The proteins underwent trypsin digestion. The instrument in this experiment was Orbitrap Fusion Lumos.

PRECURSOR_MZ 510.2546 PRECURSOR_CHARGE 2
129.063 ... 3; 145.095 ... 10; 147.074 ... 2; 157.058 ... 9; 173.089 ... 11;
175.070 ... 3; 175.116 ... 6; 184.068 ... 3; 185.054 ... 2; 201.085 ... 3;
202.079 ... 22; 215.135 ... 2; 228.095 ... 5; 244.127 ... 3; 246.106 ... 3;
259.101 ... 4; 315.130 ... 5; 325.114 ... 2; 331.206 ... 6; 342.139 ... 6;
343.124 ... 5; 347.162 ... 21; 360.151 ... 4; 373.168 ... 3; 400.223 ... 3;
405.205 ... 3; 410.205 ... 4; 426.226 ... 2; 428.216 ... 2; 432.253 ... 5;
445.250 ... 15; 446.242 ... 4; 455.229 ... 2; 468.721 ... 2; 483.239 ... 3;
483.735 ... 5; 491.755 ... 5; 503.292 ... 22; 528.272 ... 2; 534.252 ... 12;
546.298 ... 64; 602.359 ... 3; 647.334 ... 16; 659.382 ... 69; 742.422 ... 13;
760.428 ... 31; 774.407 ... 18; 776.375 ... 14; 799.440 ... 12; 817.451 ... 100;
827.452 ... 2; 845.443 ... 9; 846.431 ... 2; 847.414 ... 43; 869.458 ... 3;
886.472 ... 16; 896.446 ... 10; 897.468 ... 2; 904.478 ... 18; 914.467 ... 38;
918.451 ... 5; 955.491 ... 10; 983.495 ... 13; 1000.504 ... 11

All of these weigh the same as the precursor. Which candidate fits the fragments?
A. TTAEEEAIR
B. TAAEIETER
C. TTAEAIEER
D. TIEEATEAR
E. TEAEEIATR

TAAEIETER, option B.

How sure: 0.98
What each peak is:
y7: 847.414
y5: 647.334
y6: 776.375
y4: 534.252
b2: 173.089
a2: 145.095
y1: 175.116
y8: 918.451
b4: 373.168
b3: 244.127
y3: 405.205